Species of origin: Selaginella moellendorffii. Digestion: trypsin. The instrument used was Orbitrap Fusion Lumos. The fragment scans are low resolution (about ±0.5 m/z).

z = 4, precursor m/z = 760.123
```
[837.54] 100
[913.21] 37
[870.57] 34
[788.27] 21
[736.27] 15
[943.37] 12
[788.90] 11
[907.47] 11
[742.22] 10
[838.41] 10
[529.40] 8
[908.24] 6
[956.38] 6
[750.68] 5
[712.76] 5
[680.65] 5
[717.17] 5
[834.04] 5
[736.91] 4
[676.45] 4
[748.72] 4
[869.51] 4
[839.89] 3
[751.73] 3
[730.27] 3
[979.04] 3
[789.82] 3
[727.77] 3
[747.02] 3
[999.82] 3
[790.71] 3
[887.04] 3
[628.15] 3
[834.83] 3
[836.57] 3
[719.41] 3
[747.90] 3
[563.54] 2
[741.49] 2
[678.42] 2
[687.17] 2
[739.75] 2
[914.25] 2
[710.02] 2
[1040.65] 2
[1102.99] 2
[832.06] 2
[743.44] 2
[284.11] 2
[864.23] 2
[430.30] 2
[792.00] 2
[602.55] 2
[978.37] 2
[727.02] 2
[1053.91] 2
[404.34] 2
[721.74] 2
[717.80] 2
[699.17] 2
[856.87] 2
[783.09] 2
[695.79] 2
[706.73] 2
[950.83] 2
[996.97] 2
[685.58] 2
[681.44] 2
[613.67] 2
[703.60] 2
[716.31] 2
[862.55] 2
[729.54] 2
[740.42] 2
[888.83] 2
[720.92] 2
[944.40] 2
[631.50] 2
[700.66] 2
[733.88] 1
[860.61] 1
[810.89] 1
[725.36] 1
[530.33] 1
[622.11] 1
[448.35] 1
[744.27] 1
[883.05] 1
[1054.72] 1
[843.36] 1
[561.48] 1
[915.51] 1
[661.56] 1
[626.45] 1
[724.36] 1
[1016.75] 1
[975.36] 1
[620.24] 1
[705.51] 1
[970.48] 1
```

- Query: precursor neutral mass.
  3036.463 Da. Working: subtract the proton mass 1.00728 from the m/z, then multiply by 4.

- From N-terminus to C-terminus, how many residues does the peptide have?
  A total of 28 residues.

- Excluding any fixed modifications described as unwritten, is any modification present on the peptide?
  No, there is none to report.

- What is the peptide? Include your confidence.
  DGEQVFGVAHIFASFNDTFVHVTDLSGK
Match probability: 0.99

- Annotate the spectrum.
  - y7, 719.41
- y15 2+, 834.04
- y16 2+, 869.51
- y17 2+, 943.37
- y20 3+, 736.27
- y22 3+, 788.27
- y23 3+, 837.54
- y24 3+, 870.57
- y25 3+, 913.21
- b5, 529.40
- b6, 676.45
- b10, 1040.65
- b3-H2O, 284.11
- b5 iso1, 530.33

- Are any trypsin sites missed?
  The peptide contains none.

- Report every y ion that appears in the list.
  y7, y15, y16, y17, y20, y22, y23, y24 and y25.